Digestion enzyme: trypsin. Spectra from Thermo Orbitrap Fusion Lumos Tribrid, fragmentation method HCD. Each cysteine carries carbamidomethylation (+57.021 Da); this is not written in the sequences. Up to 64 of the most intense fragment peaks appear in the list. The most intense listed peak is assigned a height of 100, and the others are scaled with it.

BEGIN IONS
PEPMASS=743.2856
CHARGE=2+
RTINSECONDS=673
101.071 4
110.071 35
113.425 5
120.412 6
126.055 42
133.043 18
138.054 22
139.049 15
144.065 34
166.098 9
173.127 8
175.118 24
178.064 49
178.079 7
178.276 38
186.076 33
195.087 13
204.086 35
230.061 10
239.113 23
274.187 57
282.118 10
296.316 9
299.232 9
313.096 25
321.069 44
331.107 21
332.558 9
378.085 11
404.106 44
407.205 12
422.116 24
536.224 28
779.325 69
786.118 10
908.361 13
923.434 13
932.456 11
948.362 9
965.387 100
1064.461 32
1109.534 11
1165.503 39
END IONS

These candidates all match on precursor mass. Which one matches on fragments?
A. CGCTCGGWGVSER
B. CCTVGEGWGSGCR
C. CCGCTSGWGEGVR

The answer is B.

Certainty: near certain
Assignments:
ion	m/z
y9	965.387
y7	779.325
b2	321.069
b3-18	404.106
y11	1165.503
y10	1064.461
y5	536.224
b3	422.116
y1	175.118
a1	133.043
y8	908.361
y9-17	948.362